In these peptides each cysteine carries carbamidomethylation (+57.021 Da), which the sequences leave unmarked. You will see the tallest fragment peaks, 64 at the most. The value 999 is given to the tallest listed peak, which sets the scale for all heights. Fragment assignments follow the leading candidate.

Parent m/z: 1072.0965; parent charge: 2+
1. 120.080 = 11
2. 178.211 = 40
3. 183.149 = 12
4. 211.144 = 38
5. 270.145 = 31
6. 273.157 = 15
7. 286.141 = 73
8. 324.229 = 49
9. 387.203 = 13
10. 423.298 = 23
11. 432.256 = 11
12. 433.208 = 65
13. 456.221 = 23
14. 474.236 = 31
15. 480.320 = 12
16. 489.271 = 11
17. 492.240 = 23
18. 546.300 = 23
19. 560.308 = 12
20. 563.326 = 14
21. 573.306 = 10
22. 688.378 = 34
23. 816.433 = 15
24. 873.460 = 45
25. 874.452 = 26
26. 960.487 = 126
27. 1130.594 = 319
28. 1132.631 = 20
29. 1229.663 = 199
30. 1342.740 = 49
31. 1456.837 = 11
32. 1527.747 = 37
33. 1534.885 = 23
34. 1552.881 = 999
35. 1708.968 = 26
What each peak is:
432.256 → y4
560.308 → y6 +GA
816.433 → y10
873.460 → y11 +G
960.487 → y12 +S
1130.594 → y14 +GL
1229.663 → y15 +V
1342.740 → y16 +L
1552.881 → y18 +PL
1708.968 → y20 +GV
492.240 → b5
688.378 → b7 +VP
1534.885 → y18-H2O
270.145 → b3-H2O
474.236 → b5-H2O
573.306 → b6-H2O
183.149 → int. PL-CO
211.144 → int. PL
324.229 → int. PLL
423.298 → int. VPLL
480.320 → int. PLLVG
120.080 → imm. F
Proposed sequence: SSLFGVPLLVGLSGGAGAGALSGR
Confidence: 99%
Formula: C95H159N27O29; Calculated mass: 2142.1797 Da; Precursor mass error: -0.6 ppm; Share of listed intensity explained: 85%; Protein: ubiquitinyl hydrolase 1 (LOC113503194, A0A7E5WL47); Residues: 1205-1228; Protein's organism: Trichoplusia ni; Order not fixed by the main ion series: S1-F4, G11-L12, G15-A18, G19-A20, L21-R24

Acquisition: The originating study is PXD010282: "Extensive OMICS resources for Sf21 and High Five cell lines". Species in the dataset: Spodoptera frugiperda and Trichoplusia ni. Recorded for this sample: strain: High Five; material: cells; extract: tryptic peptides, high pH reversed-phase prefractionated; method: MaxQuant Andromeda peak list, HCD FTMS. The sample was digested using trypsin. Charge deconvolution was applied to those fragments whose charge was readable.